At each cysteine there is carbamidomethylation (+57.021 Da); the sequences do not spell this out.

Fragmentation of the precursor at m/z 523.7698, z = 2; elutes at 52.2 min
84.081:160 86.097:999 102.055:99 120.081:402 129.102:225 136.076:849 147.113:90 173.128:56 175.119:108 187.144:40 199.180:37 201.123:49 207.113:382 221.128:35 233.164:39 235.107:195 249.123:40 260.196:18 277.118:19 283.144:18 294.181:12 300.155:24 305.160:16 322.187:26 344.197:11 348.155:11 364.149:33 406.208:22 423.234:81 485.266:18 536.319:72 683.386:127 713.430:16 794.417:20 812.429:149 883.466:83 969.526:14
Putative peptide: YAEFLTFR
Confidence in the match: 0.99
Modifications: none
Molecular formula: C51H71N11O13
Bond coverage: 7 of 7
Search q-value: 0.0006
Observed mass: 1045.525 Da
Peaks accounted for: 86.097: immonium L/I, 102.055: immonium E, 120.081: immonium F, 136.076: immonium Y, 175.119: y1, 207.113: a2, 221.128: internal-TF-CO, 235.107: b2, 249.123: internal-TF, 277.118: internal-EF, 305.160: y2-NH3, 322.187: y2, 348.155: internal-AEF, 364.149: b3, 406.208: y3-NH3, 423.234: y3, 536.319: y4, 683.386: y5, 794.417: y6-H2O, 812.429: y6, 883.466: y7

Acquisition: Cleaved with trypsin. Data acquired on Q Exactive HF.